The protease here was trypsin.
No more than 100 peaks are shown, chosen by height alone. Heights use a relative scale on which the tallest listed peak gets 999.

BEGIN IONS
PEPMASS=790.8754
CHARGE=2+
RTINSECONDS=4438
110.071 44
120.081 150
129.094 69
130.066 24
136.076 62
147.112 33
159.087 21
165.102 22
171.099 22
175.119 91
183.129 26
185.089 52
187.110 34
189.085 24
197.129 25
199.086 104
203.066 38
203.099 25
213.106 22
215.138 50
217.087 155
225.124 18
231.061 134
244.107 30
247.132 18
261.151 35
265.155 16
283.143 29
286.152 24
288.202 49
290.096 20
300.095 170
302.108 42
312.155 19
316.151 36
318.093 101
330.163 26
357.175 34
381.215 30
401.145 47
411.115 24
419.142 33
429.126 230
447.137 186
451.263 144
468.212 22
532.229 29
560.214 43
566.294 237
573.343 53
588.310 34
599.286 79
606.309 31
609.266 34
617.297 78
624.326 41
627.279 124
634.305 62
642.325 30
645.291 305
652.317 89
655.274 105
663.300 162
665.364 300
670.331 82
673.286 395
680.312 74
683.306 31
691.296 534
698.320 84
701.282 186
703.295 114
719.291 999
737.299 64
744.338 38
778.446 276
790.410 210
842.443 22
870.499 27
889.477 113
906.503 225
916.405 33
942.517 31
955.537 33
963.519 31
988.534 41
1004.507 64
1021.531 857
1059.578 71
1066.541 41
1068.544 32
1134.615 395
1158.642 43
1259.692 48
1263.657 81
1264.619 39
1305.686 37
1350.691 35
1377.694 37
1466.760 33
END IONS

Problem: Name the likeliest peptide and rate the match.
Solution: DDSEIDQLVDYLR, probability 99%

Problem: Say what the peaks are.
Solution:
136.076 Y immonium
175.119 y_1
203.066 a_2
231.061 b_2
288.202 y_2
290.096 a_3
318.093 b_3
357.175 int. IDQ
381.215 y_6-NH3(2+)
419.142 a_4
429.126 b_4-H2O
447.137 b_4
451.263 y_3
566.294 y_4
665.364 y_5
778.446 y_6
889.477 y_7-NH3
906.503 y_7
1004.507 y_8-NH3
1021.531 y_8
1134.615 y_9
1263.657 y_10
1350.691 y_11

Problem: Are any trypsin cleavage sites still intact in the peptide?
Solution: No.

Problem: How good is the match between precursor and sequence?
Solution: -0.2 ppm, based on a calculated m/z of 790.8756.